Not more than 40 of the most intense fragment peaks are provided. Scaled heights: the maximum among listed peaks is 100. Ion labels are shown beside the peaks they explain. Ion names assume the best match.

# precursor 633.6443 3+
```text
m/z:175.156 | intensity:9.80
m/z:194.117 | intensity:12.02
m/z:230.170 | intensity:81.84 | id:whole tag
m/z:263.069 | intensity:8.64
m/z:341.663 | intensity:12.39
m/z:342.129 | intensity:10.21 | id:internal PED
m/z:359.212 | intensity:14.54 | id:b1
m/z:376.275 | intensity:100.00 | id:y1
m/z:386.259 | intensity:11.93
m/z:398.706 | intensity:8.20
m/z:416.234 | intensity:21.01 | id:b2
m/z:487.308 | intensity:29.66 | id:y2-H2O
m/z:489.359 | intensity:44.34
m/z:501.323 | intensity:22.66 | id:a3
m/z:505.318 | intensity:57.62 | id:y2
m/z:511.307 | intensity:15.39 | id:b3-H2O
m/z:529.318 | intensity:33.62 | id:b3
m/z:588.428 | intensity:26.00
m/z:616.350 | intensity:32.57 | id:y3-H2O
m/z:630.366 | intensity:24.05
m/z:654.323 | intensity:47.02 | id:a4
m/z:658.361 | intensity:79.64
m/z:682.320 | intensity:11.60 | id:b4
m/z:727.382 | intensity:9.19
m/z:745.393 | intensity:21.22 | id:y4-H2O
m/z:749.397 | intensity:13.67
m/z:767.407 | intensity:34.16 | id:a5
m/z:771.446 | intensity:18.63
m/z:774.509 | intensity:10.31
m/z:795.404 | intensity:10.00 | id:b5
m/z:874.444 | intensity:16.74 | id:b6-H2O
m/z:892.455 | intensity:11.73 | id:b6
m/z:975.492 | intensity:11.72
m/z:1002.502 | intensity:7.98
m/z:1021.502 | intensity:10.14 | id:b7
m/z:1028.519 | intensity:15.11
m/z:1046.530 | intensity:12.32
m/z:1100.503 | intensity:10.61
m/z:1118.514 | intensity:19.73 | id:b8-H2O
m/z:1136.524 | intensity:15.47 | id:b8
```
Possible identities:
1) [+229.1629]-EGLELPEDEEEK[+229.1629], carrying an aluminium ion in place of three protons (+23.958 Da) at an undetermined site (0.90)
Observed mass: 1897.911 Da

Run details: Biological source: Mus musculus. Sample details: strain: C57BL/6J; genotype: wild type. Proteolysis was carried out with trypsin. These spectra were measured on Orbitrap Fusion Lumos.